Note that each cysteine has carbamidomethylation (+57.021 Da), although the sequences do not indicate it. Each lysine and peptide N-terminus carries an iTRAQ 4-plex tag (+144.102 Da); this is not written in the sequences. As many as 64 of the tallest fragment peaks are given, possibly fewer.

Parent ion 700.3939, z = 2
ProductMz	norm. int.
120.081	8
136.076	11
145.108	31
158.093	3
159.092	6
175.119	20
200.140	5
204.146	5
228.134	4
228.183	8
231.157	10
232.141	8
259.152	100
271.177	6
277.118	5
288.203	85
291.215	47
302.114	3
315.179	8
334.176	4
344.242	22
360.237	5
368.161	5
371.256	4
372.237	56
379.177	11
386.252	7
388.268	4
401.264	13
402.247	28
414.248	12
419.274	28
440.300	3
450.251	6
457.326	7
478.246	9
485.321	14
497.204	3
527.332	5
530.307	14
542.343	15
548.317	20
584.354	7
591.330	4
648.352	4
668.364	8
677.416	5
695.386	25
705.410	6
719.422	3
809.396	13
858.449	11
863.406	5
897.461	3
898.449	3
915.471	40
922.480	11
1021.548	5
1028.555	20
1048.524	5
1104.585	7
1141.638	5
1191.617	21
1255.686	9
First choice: NIIGYFEQK - firm, 99%
Modifications: only the fixed ones
Elemental formula: C60[13C]6H102N14[15N]2O17
Precursor error: -1.3 ppm
Share of listed intensity explained: 63%
Bonds covered: 8 of 8
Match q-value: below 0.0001
From protein: Endoplasmic reticulum resident protein 44 (Erp44, Q9D1Q6)
Residues: 162-170
Neutral mass: 1398.773 Da
Peak labels:
| m/z | ion |
|---|---|
| 120.081 | imm F |
| 136.076 | imm Y |
| 145.108 | intact tag |
| 231.157 | a(1) |
| 259.152 | b(1) |
| 277.118 | int FE |
| 291.215 | y(1) |
| 334.176 | int IGY |
| 344.242 | a(2) |
| 368.161 | int GYF |
| 372.237 | b(2) |
| 401.264 | y(2)-H2O |
| 402.247 | y(2)-NH3 |
| 419.274 | y(2) |
| 457.326 | a(3) |
| 485.321 | b(3) |
| 497.204 | int GYFE |
| 530.307 | y(3)-H2O |
| 542.343 | b(4) |
| 548.317 | y(3) |
| 677.416 | a(5) |
| 695.386 | y(4) |
| 705.410 | b(5) |
| 858.449 | y(5) |
| 897.461 | y(6)-H2O |
| 898.449 | y(6)-NH3 |
| 915.471 | y(6) |
| 1028.555 | y(7) |
| 1141.638 | y(8) |

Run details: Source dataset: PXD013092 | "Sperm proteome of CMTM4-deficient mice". Species: Mus musculus. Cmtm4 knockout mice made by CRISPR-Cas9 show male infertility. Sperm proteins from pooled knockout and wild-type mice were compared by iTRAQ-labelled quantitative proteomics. Conditions of this sample: material: sperm; itraq mix: Cmtm4 knockout and wild type. Peptides were produced with trypsin as the protease. The instrument in this experiment was Q Exactive.